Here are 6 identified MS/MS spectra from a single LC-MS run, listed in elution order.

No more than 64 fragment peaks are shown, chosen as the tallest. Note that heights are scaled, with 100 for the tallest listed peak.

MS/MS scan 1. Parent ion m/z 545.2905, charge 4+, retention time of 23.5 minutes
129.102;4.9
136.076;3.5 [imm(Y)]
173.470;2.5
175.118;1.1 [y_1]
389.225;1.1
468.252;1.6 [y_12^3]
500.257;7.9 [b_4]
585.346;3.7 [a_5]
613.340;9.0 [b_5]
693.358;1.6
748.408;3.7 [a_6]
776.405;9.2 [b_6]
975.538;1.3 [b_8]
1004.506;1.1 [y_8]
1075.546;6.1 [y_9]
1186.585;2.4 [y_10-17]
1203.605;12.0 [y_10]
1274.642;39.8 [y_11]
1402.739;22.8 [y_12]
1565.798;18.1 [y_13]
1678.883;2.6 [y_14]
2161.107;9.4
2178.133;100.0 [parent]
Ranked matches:
1. RNTQIYKAQAQTDRESLR (0.90)
Backbone bonds with an ion: 8 of 17
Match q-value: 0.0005

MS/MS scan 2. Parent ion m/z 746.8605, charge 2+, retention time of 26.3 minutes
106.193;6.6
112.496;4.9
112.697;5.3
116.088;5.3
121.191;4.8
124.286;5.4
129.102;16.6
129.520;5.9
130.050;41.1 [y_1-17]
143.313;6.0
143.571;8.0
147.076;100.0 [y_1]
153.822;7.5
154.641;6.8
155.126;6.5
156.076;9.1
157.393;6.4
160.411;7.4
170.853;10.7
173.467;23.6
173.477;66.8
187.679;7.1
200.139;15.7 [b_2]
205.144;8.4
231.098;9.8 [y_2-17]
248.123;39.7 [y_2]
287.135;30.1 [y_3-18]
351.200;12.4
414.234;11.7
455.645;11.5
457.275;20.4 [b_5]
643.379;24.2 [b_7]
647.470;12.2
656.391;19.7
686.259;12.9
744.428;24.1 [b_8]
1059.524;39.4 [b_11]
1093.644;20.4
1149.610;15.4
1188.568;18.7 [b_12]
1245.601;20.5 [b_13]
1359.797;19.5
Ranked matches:
1. AKASVSVTAEDEGTQ (0.99)
Backbone bonds with an ion: 8 of 14
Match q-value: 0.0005

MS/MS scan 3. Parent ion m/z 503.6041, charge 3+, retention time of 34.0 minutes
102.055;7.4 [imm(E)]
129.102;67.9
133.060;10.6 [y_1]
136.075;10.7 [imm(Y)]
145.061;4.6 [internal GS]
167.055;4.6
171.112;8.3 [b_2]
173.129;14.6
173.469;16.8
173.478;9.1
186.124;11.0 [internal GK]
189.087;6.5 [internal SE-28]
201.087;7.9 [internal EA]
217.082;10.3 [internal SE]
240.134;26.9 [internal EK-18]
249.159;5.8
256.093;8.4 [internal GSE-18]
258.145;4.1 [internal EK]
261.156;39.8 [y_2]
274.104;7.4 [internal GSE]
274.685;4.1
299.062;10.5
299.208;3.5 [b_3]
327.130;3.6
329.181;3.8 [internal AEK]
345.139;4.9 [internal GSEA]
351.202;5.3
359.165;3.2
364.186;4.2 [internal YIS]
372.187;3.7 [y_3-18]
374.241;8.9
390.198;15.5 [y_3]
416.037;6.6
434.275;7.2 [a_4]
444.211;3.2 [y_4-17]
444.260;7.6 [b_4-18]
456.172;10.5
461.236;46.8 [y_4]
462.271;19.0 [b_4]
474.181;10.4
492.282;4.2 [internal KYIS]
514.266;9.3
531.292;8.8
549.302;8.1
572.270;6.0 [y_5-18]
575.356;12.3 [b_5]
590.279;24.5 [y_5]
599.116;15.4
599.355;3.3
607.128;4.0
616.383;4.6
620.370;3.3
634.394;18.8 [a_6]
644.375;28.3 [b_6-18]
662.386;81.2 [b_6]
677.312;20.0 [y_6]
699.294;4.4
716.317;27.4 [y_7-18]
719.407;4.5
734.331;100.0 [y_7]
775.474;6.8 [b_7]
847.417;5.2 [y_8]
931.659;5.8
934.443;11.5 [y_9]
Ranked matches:
1. LGKYISIGSEAEKN (0.99)
Backbone bonds with an ion: 12 of 13
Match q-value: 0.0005

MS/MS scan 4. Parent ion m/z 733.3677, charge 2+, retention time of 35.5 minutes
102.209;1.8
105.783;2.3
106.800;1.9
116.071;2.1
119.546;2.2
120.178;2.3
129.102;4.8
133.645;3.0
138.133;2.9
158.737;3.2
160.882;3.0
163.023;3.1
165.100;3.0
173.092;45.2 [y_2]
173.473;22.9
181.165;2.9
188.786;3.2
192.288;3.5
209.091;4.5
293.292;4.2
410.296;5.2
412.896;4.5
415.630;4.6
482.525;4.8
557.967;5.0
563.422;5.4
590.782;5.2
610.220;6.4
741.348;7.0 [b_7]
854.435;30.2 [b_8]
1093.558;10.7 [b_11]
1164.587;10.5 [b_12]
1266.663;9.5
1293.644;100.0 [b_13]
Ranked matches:
1. GPARETELPAAAEPG (0.85)
2. none of these (0.15)
Backbone bonds with an ion: 5 of 14
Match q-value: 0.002

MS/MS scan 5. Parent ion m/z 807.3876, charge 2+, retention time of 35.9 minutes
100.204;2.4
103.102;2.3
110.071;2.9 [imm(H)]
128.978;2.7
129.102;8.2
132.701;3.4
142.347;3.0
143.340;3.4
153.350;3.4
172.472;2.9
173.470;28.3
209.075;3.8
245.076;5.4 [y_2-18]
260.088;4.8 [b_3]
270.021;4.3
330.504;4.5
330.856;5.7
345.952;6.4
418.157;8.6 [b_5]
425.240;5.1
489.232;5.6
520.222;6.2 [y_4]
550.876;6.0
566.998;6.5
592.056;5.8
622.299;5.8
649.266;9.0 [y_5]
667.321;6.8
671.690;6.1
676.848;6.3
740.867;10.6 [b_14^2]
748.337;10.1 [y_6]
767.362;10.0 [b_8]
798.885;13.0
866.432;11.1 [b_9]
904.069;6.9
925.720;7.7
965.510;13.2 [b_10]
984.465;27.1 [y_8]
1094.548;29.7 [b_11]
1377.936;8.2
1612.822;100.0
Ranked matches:
1. SGDTGVIHVVEKEED (0.99)
Backbone bonds with an ion: 8 of 14
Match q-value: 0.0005

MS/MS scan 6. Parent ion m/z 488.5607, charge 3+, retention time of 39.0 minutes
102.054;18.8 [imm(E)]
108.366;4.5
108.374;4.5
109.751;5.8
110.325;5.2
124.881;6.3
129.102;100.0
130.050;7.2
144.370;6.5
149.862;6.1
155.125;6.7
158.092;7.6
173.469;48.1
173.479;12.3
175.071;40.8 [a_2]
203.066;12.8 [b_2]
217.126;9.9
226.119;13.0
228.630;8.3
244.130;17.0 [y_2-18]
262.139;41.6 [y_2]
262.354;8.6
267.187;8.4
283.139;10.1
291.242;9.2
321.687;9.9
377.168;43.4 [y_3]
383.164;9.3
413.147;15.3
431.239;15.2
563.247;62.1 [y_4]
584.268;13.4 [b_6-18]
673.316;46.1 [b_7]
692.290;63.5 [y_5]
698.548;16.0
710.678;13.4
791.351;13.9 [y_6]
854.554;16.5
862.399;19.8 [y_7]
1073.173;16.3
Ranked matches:
1. DSGDKVAVEWDKD (0.99)
Backbone bonds with an ion: 7 of 12
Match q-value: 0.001

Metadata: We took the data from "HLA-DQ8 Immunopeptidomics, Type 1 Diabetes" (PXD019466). Sample species: Homo sapiens. Peptides presented by HLA-DQ8 were immunopurified from one EBV-transformed B lymphoblastoid cell line to identify linear, spliced and modified peptides. The design is a single sample split into HPLC fractions, with no comparison between conditions. Cells lysed, HLA-DQ purified with anti-DQ antibody (SPV-L3), peptides eluted with acetic acid, RP-HPLC fractionated, concatenated fractions analysed by nanoLC on Orbitrap Fusion, data-dependent acquisition. Note that the peptides were measured with no protease digestion. Instrument used: Orbitrap Fusion.